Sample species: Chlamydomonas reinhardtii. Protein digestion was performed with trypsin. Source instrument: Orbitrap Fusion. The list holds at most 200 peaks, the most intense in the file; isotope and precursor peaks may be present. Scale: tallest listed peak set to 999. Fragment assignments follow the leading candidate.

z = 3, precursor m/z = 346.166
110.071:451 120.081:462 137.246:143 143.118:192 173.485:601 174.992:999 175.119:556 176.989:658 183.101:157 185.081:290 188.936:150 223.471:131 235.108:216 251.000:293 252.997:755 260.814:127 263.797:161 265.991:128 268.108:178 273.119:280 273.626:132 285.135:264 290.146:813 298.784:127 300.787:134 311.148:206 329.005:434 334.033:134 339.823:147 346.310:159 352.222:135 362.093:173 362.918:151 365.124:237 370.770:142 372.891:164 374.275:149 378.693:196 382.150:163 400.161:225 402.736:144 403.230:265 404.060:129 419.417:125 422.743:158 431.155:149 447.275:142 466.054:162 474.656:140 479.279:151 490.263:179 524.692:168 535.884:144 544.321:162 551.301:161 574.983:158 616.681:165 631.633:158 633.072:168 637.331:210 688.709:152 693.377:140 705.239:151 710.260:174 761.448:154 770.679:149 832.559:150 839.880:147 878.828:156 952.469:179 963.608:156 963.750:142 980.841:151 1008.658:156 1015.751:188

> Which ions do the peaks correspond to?
175.119 = y1 +R, 290.146 = y2 +D, 403.230 = y3 +I, 490.263 = y4 +S, 637.331 = y5 +F, 400.161 = b3 +DFH, 273.119 = y2-NH3, 378.693 = y6-H2O²⁺, 382.150 = b3-H2O, 235.108 = a2, 110.071 = imm(H), 120.081 = imm(F)

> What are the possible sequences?
DFHFSIDR [almost certain, 99%]

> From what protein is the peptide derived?
5-oxoprolinase (CHLRE_07g325748v5, A0A2K3DJF9), residues 3 to 10.

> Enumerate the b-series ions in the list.
b3.

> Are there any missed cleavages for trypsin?
No missed cleavages.

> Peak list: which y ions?
y1, y2, y3, y4 and y5.